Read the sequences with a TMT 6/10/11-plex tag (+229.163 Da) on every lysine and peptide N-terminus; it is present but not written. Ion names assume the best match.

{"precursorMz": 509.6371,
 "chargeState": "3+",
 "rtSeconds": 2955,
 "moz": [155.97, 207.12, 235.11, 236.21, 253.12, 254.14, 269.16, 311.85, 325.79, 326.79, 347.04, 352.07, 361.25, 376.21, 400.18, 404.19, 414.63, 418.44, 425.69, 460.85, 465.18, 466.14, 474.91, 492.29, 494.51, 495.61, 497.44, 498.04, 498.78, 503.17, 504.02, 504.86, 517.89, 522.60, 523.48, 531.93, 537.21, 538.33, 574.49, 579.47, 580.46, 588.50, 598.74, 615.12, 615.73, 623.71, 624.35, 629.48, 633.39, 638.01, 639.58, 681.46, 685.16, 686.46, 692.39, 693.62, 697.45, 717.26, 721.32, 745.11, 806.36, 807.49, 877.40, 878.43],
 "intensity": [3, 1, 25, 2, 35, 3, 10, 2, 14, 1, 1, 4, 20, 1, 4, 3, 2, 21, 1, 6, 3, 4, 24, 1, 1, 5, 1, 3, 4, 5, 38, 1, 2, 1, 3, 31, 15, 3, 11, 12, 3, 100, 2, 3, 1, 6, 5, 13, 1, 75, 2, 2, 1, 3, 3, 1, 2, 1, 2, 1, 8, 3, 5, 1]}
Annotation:
* 155.97 = y1
* 235.11 = y2-H2O
* 253.12 = y2
* 269.16 = b3++
* 325.79 = b4++
* 352.07 = y3
* 361.25 = b5++
* 400.18 = b2
* 418.44 = b6++
* 465.18 = y4
* 474.91 = b7++
* 495.61 = y9++
* 531.93 = b8++
* 537.21 = b3
* 538.33 = b3 isotope
* 579.47 = b9-H2O++
* 588.50 = b9++
* 638.01 = b10++
* 686.46 = b11++
* 692.39 = y6
* 721.32 = b5
* 806.36 = y7
* 807.49 = y7 isotope
* 877.40 = y8
* 878.43 = y8 isotope
Rank 1: AVHLANLNLVPH 0.99
Modified residues: only the fixed ones | Elemental formula: C67[13C]4H116N19[15N]O17 | Share of listed intensity explained: 75% | Backbone bonds with an ion: 10 of 11 | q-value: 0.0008 | Protein match: Zinc finger protein 592 (ZNF592, Q92610) | Location: 502-513 | Organism: Homo sapiens | Observed mass: 1525.889 Da | Peptide ends: one end was not made by the enzyme | Order taken from the database: A1-V2

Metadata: The material is from Homo sapiens. The study introduces iDAPT, a combined transposase/peroxidase method that tags DNA and proteins at accessible chromatin, and uses iDAPT-MS to identify proteins bound to open chromatin. It was applied to human leukemia cell lines, including granulocytic differentiation of acute promyelocytic leukemia cells. Conditions are multiplexed by TMT labelling within each run. Biotin-labelled nuclear lysates enriched on streptavidin beads, on-bead LysC/trypsin digestion, TMT labelling, pooling, basic reversed-phase fractionation into 24 fractions; nanoLC on Accucore C18, Orbitrap Fusion with SPS-MS3 TMT quantification. The protein sample was treated with trypsin for digestion. The measurements used LTQ Orbitrap as the mass spectrometer and CID for fragmentation. The fragment scans are low resolution (about ±0.5 m/z).